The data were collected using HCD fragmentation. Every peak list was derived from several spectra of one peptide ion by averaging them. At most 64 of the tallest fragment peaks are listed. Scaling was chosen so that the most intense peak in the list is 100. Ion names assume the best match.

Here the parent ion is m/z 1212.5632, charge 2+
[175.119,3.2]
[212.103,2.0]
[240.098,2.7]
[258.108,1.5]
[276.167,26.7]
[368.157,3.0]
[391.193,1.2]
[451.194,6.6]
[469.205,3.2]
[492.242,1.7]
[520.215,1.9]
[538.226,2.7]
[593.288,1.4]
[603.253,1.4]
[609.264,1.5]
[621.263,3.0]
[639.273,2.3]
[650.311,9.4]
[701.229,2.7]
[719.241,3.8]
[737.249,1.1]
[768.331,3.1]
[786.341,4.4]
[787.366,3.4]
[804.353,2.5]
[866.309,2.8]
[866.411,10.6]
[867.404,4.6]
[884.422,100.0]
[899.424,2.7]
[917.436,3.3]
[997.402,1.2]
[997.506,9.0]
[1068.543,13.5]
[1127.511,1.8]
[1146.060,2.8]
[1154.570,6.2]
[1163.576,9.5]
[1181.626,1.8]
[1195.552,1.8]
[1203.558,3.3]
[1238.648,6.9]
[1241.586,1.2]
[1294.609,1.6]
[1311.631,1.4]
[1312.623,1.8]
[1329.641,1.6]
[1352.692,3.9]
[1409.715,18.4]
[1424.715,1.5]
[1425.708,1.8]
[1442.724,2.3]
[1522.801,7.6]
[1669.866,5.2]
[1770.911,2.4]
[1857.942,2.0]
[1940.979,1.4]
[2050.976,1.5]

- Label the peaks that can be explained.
  y(1): 175.119
y(2): 276.167
y(3): 391.193
y(4): 492.242
y(5): 593.288
y(6): 650.311
y(7): 787.366
y(8): 884.422
y(9): 997.506
y(10): 1068.543
y(11): 1181.626
y(12): 1238.648
y(13): 1352.692
y(14): 1409.715
y(15): 1522.801
y(16): 1669.866
y(17): 1770.911
y(18): 1857.942
b(2): 258.108
y(8)-H2O: 866.411
y(8)-NH3: 867.404
y(19)-H3PO4: 1940.979
b(2)-H2O: 240.098
b(3)-H2O: 368.157
b(4)-H3PO4: 469.205
b(6)-H2O: 737.249
b(7)-H3PO4: 804.353
b(8)-H3PO4: 917.436
b(8)-H2O: 997.402
b(13)-H3PO4: 1329.641
b(14)-H3PO4: 1442.724
b(20)-H3PO4: 2050.976
p-H3PO4++: 1163.576
p-H2O++: 1203.558
internal PHGTTD: 609.264

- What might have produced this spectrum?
  EQQT[Phospho]STFLGNGIAIPHGTTDTR
Match probability: 0.85
Alternative assignments: EQQTS[Phospho]TFLGNGIAIPHGTTDTR 0.10
Too few site-determining ions to place the modification firmly.

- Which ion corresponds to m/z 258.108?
  m/z 258.108 = b(2); the first 2 residues (EQ), charge 1+.

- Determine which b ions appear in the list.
  b2.

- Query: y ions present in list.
  y1, y2, y3, y4, y5, y6, y7, y8, y9, y10, y11, y12, y13, y14, y15, y16, y17 and y18.

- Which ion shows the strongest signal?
  m/z 884.422 corresponds to y(8), i.e. the last 8 residues (PHGTTDTR), charge 1+.